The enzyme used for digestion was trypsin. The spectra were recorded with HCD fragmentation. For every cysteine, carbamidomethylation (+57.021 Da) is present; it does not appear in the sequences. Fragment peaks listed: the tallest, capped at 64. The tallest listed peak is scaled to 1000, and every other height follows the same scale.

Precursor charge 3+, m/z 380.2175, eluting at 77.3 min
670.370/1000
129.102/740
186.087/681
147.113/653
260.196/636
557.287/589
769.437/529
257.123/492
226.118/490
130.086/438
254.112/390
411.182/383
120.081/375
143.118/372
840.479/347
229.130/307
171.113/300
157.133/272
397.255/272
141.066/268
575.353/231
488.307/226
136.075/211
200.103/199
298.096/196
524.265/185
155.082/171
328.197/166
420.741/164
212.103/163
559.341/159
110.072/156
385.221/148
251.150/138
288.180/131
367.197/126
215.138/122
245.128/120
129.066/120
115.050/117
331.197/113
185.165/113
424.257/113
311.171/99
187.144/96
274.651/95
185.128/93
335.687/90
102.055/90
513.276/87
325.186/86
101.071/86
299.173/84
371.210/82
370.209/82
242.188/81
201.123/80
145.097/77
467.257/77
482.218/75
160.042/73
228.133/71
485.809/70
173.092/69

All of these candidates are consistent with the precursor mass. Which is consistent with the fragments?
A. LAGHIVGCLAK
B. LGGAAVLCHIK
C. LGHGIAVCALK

B. b and y ions with a match: 4 for A, 15 for B and 4 for C.

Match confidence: 99%
Fragment ions: [(101.071, "internal GA-CO"), (110.072, "imm(H)"), (115.050, "internal GG"), (129.066, "internal GA"), (129.102, "y1-H2O"), (130.086, "y1-NH3"), (143.118, "a2"), (147.113, "y1"), (171.113, "b2"), (186.087, "internal GGA"), (200.103, "internal GAA"), (228.133, "b3"), (242.188, "y2-H2O"), (251.150, "internal HI"), (257.123, "internal GGAA"), (260.196, "y2"), (298.096, "internal CH"), (299.173, "b4"), (335.687, "y5++"), (370.209, "b5"), (385.221, "y6++"), (397.255, "y3"), (411.182, "internal LCH"), (420.741, "y7++"), (513.276, "y10++"), (524.265, "internal LCHI"), (557.287, "y4"), (670.370, "y5"), (769.437, "y6"), (840.479, "y7")]